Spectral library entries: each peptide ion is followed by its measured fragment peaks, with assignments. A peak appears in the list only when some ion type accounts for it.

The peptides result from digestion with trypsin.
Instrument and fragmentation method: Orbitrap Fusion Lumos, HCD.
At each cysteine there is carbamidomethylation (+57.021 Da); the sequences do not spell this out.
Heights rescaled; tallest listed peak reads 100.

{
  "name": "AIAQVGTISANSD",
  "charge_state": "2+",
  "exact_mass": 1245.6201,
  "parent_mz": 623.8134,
  "MZ": [131.080, 134.044, 157.132, 159.075, 174.086, 185.127, 186.086, 200.102, 202.081, 203.065, 221.075, 228.133, 256.164, 273.118, 299.170, 313.185, 317.107, 318.091, 335.117, 356.227, 359.190, 360.149, 384.222, 386.202, 388.145, 389.127, 455.295, 466.263, 475.175, 476.159, 483.290, 493.186, 589.243, 606.270, 641.357, 736.430, 746.327, 747.314, 754.440, 823.461, 845.395, 846.382],
  "I": [11, 15, 98, 19, 15, 73, 12, 57, 26, 23, 100, 11, 35, 30, 24, 19, 38, 39, 25, 10, 12, 19, 55, 13, 12, 17, 18, 14, 23, 52, 38, 18, 13, 8, 26, 21, 12, 11, 9, 13, 8, 8],
  "label": ["int. GT-CO", "y1", "a2", "int. GT", "int. NS-CO", "b2", "int. AN", "int. AQ", "int. NS", "y2-H2O", "y2", "int. QV", "b3", "int. SAN", "int. AQV", "int. IAQ", "y3-H2O", "y3-NH3", "y3", "a4", "int. GTIS", "int. SANS", "b4", "int. QVGT", "y4-H2O", "y4-NH3", "a5", "b5-NH3", "y5-H2O", "y5-NH3", "b5", "y5", "y6-NH3", "y6", "b7", "b8-H2O", "y8-H2O", "y8-NH3", "b8", "b9-H2O", "y9-H2O", "y9-NH3"]
}
Est. probability: 0.99

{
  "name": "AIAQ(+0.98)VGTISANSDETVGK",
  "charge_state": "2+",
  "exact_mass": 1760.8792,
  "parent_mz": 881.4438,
  "MZ": [157.133, 173.091, 183.112, 185.128, 201.086, 201.123, 204.133, 240.133, 254.149, 256.164, 258.144, 272.159, 300.154, 303.201, 314.170, 357.175, 357.212, 367.196, 385.207, 404.249, 413.237, 456.280, 466.264, 484.275, 515.280, 533.291, 541.296, 614.347, 624.333, 642.343, 648.317, 680.336, 680.841, 735.348, 737.417, 755.425, 832.366, 849.390, 920.427, 989.447, 990.442, 1007.458, 1120.541, 1203.577, 1204.571, 1221.589, 1260.600, 1261.598, 1278.609, 1359.668, 1360.665, 1377.677, 1488.709, 1506.723, 1559.746, 1577.757],
  "I": [25, 4, 3, 29, 26, 3, 19, 3, 3, 34, 3, 4, 17, 9, 7, 4, 12, 2, 44, 14, 4, 9, 2, 9, 2, 12, 4, 2, 15, 6, 5, 3, 4, 14, 8, 2, 2, 21, 29, 4, 6, 100, 32, 2, 2, 22, 15, 16, 96, 5, 7, 26, 3, 6, 2, 7],
  "label": ["a2", "int. AQ(+0.98)-CO", "int. IS-H2O", "b2", "int. AQ(+0.98)", "int. IS", "y2", "int. VGT-H2O", "int. GTI-H2O", "b3", "int. VGT", "int. GTI", "int. AQ(+0.98)V", "y3", "int. IAQ(+0.98)", "int. AQ(+0.98)VG", "a4", "b4-H2O", "b4", "y4", "int. IAQ(+0.98)V", "a5", "b5-H2O", "b5", "y5-H2O", "y5", "b6", "a7", "b7-H2O", "b7", "y6", "y14-H2O++", "y14-H2O++ iso1", "y7", "b8-H2O", "b8", "y8-NH3", "y8", "y9", "y10-H2O", "y10-NH3", "y10", "y11", "y12-H2O", "y12-NH3", "y12", "y13-H2O", "y13-H2O iso1", "y13", "y14-H2O", "y14-H2O iso1", "y14", "y15-H2O", "y15", "y16-H2O", "y16"]
}
Est. probability: 0.99